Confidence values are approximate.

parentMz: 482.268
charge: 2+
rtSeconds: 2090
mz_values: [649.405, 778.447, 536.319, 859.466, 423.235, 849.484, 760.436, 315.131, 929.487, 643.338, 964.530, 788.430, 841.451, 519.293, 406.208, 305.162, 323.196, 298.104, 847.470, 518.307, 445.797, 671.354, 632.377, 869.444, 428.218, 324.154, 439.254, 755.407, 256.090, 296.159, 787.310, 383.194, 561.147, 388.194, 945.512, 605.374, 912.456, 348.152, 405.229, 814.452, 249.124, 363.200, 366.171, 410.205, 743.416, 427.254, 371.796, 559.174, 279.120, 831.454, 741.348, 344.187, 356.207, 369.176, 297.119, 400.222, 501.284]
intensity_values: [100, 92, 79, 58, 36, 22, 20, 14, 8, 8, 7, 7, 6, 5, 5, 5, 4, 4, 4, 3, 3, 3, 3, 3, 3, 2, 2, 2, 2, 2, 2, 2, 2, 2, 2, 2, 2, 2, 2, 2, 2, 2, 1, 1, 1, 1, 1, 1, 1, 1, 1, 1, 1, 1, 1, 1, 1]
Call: NAELLTFR
Probability correct: 99%
Alternatives: none
Calculated mass: 962.5185 Da
Explained intensity: 72%
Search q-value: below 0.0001
Peak annotations: 423.235 is y3; 536.319 is y4; 649.405 is y5; 778.447 is y6; 849.484 is y7; 315.131 is b3; 428.218 is b4; 305.162 is y2-17; 405.229 is y3-18; 406.208 is y3-17; 518.307 is y4-18; 519.293 is y4-17; 632.377 is y5-17; 760.436 is y6-18; 297.119 is b3-18; 298.104 is b3-17; 410.205 is b4-18; 400.222 is a4; 249.124 is int. TF; 427.254 is int. AELL

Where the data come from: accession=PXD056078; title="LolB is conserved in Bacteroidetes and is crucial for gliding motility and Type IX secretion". The material is from Flavobacterium johnsoniae. The digesting enzyme was trypsin. The instrument was timsTOF Pro.